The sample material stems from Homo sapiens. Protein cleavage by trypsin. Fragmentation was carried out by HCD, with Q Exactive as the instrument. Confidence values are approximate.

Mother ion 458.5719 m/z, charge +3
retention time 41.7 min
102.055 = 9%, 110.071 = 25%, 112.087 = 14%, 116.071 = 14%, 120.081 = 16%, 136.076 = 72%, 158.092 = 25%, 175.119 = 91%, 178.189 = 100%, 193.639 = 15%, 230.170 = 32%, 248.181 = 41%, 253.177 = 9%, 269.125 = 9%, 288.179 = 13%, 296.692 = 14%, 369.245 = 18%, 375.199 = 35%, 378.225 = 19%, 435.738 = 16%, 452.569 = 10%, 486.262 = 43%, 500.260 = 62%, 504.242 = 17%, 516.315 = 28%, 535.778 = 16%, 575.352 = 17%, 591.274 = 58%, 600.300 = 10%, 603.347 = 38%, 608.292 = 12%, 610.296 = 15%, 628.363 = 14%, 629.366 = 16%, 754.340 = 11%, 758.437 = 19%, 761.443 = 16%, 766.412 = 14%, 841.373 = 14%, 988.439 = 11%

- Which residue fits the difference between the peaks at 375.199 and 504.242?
  The gap equals 129.043 and corresponds to glutamate (E), which has a residue mass of 129.043.

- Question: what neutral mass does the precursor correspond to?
  1372.694 Da, which is the difference m/z − 1.00728 multiplied by 3.

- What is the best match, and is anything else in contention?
  [TMT6plex]-RFSYSEAER [confident]

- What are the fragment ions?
  102.055	Imm-E
112.087	Imm-R-NH3
120.081	Imm-F
136.076	Imm-Y
158.092	y1-NH3
175.119	y1
193.639	b1^2
230.170	tag ion
375.199	y3
435.738	b5^2
452.569	p-H2O^3
500.260	b6^2
504.242	y4
516.315	b2-NH3
535.778	b7^2
591.274	y5
600.300	b8^2
603.347	b3-NH3
754.340	y6
766.412	b4-NH3
841.373	y7
988.439	y8